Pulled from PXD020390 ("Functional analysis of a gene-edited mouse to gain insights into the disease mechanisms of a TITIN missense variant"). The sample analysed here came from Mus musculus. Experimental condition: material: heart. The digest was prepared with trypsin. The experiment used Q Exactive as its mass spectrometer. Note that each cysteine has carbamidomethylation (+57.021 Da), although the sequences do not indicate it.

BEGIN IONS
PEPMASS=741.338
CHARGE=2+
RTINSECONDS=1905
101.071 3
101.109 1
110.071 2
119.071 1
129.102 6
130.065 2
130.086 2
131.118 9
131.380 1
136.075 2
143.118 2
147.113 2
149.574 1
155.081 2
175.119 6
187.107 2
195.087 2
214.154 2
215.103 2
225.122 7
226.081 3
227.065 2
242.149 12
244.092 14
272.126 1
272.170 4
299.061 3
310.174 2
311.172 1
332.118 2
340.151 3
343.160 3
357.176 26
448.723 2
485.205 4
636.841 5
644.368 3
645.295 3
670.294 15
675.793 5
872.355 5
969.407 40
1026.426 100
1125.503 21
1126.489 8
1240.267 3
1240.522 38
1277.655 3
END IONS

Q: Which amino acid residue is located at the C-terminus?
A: Arginine, symbol R.

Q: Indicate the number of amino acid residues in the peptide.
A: Residue count: 13.

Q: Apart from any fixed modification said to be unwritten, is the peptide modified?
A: No modification to report.

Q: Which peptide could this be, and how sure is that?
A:
* IQDVGPSDCATYR	99%

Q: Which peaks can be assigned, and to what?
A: 175.12 is y1+; 670.29 is y5+; 872.36 is y7+; 969.41 is y8+; 485.21 is y8++; 1026.43 is y9+; 1125.50 is y10+; 1240.52 is y11+; 242.15 is b2+; 357.18 is b3+; 675.79 is y12-H2O++; 225.12 is b2-NH3+; 340.15 is b3-NH3+; 1126.49 is b11-H2O+; 214.15 is a2+; 155.08 is internal GP; 187.11 is internal DV-CO; 215.10 is internal DV; 244.09 is internal QD; 272.13 is internal DVG; 343.16 is internal QDV; 101.07 is immonium Q; 136.08 is immonium Y

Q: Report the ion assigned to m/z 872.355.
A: Peak at m/z 872.355, assigned y7+: the last 7 residues (SDCATYR), charge 1+.

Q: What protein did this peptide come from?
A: Isoform 3 of Titin (Ttn, A2ASS6-3), residues 5344 to 5356 (other genes whose proteins hold it: 1).

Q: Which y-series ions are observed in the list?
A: y1, y5, y7, y8, y9, y10 and y11.

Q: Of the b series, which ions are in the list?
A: b2 and b3.